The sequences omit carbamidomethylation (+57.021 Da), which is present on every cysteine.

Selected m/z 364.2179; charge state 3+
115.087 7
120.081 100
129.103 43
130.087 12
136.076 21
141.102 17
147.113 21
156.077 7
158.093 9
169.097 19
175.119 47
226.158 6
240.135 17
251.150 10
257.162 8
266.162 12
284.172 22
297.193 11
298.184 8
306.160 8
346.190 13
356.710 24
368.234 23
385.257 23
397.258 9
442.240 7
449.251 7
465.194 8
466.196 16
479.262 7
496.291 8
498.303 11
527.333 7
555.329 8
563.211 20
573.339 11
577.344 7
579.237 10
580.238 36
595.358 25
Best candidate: KPAAQPTLHK [near certain, 99%]
Modified residues: none | Elemental formula: C49H83N15O13 | Error: +2.2 ppm | Explained intensity: 36% | Precursor neutral mass: 1089.632 Da
Peak assignments: 129.103 (y1-H2O), 130.087 (y1-NH3), 147.113 (y1), 226.158 (b2), 240.135 (b5-NH3^2+), 266.162 (y2-H2O), 284.172 (y2), 297.193 (b3), 298.184 (y5^2+), 368.234 (b4), 397.258 (y3), 449.251 (internal PTLH), 479.262 (b5-NH3), 496.291 (b5), 498.303 (y4), 577.344 (y5-H2O), 595.358 (y5)

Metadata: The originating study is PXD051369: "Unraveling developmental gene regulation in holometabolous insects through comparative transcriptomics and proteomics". The biological source of the sample is Bombyx mori. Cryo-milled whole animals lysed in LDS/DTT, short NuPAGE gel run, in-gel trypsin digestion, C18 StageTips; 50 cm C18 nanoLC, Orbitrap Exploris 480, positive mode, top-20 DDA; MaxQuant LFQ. Sample conditions: material: whole animal; time: pupa, day 3 post-pupation; stage: pupa. Protease: trypsin. For these measurements the instrument was Orbitrap Exploris 480 and fragmentation was done by HCD.